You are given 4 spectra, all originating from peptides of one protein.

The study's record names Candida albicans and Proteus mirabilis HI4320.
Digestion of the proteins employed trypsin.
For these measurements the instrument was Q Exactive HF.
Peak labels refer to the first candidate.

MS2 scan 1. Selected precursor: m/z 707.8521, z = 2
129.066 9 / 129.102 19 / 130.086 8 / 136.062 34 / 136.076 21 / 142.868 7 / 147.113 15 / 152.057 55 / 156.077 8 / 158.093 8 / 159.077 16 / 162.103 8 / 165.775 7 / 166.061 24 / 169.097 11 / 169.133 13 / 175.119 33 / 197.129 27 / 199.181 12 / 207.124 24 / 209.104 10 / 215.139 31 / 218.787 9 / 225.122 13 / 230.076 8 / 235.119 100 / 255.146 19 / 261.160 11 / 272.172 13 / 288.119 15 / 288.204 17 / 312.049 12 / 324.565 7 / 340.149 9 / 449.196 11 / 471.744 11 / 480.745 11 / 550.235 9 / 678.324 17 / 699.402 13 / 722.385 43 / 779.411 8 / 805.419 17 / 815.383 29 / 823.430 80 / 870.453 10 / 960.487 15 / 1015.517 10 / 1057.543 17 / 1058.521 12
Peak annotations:
  136.076 Imm-Y
  158.093 y1-NH3
  175.119 y1
  215.139 a2
  225.122 b2-H2O
  255.146 y2-NH3
  272.172 y2
  340.149 b3-H2O
  471.744 y8-H2O++
  480.745 y8++
  722.385 y6
  805.419 y7-H2O
  823.430 y7
  960.487 y8
  1057.543 y9
Ranked matches:
  EIDPHTSYLSPR | high

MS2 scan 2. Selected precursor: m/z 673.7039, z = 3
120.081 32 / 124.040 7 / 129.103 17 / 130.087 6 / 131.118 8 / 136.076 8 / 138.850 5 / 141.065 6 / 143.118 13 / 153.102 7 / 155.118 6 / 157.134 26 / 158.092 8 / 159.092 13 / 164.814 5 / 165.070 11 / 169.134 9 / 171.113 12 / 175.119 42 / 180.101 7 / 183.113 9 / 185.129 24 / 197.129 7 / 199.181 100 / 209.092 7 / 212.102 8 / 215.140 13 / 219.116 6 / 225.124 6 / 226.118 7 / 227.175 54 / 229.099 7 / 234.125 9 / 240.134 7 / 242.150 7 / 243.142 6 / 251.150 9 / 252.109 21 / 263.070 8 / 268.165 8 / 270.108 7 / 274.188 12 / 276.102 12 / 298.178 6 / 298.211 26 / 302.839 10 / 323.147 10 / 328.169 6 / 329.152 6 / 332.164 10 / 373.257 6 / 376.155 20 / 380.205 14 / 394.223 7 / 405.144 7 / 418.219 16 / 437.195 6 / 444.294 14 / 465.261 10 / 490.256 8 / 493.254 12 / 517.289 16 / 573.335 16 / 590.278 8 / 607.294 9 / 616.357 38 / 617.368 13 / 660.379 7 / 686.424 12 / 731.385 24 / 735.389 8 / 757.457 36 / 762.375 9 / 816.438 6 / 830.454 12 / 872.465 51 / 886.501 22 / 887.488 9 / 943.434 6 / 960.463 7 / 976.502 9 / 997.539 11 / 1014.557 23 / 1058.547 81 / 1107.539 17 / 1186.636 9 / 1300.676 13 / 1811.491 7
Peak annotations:
  158.092 y1-NH3
  159.092 Imm-W
  175.119 y1
  199.181 a2
  227.175 b2
  298.211 b3
  323.147 int. GQH
  328.169 int. PMV
  380.205 int. HNK
  418.219 y3
  517.289 y4
  616.357 y5
  731.385 y6
  816.438 b8-NH3
  830.454 y7
  1058.547 y9
  1186.636 y10
  1300.676 y11
Ranked matches:
  IIAVGQHNKPMVDVVGWR | high
Further peaks fit a co-eluting peptide: ALM[+15.9949]QEALEAVVR, 2+, precursor 673.36. Ions: b2 185.129, y2 274.188, b3 332.164, y3 373.257, y4 444.294, y5 573.335, y6 686.424, y7 757.457, y8 886.501, y9 1014.557

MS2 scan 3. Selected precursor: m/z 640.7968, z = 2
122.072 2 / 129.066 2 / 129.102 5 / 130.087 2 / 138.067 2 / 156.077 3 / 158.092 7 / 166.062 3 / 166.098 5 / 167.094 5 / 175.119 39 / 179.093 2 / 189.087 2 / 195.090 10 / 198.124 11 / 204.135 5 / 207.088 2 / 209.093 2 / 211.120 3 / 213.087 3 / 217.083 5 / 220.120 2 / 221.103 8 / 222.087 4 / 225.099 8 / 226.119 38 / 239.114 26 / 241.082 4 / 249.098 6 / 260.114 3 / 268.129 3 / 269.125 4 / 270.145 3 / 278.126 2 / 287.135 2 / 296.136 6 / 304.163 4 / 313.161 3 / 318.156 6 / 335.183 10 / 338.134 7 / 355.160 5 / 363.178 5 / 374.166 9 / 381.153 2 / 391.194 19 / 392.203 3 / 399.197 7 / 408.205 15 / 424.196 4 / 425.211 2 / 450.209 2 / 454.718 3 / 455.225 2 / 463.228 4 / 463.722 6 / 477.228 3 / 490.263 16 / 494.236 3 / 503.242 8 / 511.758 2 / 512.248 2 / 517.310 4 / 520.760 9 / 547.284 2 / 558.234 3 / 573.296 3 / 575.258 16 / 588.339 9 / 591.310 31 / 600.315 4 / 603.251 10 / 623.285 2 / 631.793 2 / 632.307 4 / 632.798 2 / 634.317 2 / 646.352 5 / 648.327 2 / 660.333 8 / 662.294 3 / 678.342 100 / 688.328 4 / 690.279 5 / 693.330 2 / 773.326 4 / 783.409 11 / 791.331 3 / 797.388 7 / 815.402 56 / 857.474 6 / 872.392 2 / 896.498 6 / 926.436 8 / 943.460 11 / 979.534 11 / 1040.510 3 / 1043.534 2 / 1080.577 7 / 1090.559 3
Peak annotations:
  158.092 y1-NH3
  175.119 y1
  189.087 int. ST
  198.124 int. PQ-CO
  207.088 int. HS-H2O
  213.087 a2
  217.083 int. SE
  225.099 int. HS
  226.119 int. PQ
  241.082 b2
  287.135 y2-NH3
  304.163 y2
  338.134 b3
  355.160 int. EPQ
  363.178 int. PQH
  374.166 y3-NH3
  391.194 y3
  399.197 y7-H2O++
  408.205 y7++
  425.211 int. HSTV
  450.209 int. PQHS
  463.228 y8-H2O++
  463.722 y8-NH3++
  490.263 y4
  511.758 y9-H2O++
  512.248 y9-NH3++
  520.760 y9++
  573.296 y5-H2O
  575.258 a5
  591.310 y5
  603.251 b5
  631.793 precursor-H2O++
  660.333 y6-H2O
  662.294 a6
  678.342 y6
  690.279 b6
  773.326 b7-H2O
  791.331 b7
  797.388 y7-H2O
  815.402 y7
  872.392 b8-H2O
  926.436 y8-NH3
  943.460 y8
  1040.510 y9
Ranked matches:
  [-17.0265]-QEPQHSTVSER | high
Further peaks fit a co-eluting peptide: HTM[+15.9949]IHEQITR, 2+, precursor 641.32. Ions: b2 239.114, y4 517.310, y5 646.352, y6 783.409, y7 896.498, y8 1043.534

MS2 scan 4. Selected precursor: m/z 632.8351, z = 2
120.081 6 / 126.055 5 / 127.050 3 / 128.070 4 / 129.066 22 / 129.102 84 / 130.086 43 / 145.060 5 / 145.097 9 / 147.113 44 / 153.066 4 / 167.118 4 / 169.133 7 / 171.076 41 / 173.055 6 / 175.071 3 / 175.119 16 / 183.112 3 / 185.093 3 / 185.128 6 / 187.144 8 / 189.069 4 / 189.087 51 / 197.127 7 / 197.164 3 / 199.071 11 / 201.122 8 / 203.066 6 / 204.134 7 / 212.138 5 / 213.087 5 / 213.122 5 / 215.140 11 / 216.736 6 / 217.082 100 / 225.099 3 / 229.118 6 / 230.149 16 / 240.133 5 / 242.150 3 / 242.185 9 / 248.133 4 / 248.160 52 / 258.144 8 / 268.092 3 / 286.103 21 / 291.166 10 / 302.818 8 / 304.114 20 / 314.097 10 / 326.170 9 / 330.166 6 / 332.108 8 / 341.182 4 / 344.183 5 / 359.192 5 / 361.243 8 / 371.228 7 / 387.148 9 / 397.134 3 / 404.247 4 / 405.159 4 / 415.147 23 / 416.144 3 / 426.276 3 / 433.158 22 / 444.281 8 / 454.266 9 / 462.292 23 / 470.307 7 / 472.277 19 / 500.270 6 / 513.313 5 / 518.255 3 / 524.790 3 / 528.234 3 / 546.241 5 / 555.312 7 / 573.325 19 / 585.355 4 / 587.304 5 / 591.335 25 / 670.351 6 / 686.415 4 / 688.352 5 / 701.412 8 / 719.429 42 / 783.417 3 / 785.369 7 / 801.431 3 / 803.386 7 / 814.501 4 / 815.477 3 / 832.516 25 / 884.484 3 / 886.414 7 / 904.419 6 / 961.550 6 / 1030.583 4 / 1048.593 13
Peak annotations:
  129.102 y1-H2O
  130.086 y1-NH3
  147.113 y1
  175.071 int. DS-CO
  187.144 int. TL-CO
  189.087 a2
  197.127 int. TL-H2O
  199.071 b2-H2O
  203.066 int. DS
  215.140 int. TL
  217.082 b2
  230.149 y2-H2O
  240.133 int. KE-H2O
  242.185 int. IK
  248.160 y2
  258.144 int. KE
  286.103 b3-H2O
  304.114 b3
  314.097 int. DSE-H2O
  326.170 int. ETL-H2O
  330.166 int. SEI
  332.108 int. DSE
  341.182 int. KET-H2O
  344.183 int. ETL
  359.192 int. KET
  361.243 y3
  371.228 int. EIK
  405.159 a4
  415.147 b4-H2O
  433.158 b4
  444.281 y4-H2O
  462.292 y4
  472.277 y8-H2O++
  500.270 int. EIKE
  524.790 y9++
  528.234 b5-H2O
  546.241 b5
  573.325 y5-H2O
  591.335 y5
  701.412 y6-H2O
  719.429 y6
  785.369 b7-H2O
  803.386 b7
  814.501 y7-H2O
  815.477 y7-NH3
  832.516 y7
  886.414 b8-H2O
  904.419 b8
  961.550 y8
  1030.583 y9-H2O
  1048.593 y9
Ranked matches:
  TDSEIKETLTK | high

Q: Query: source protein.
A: Tail-specific protease (C-terminal-processing peptidase) (prc, B4ETI8, Proteus mirabilis).

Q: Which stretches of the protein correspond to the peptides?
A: QEPQHSTVSER (42-52), TDSEIKETLTK (188-198), EIDPHTSYLSPR (226-237), IIAVGQHNKPMVDVVGWR (287-304).

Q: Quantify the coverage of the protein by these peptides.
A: In residues: 52 of 686, or 8%.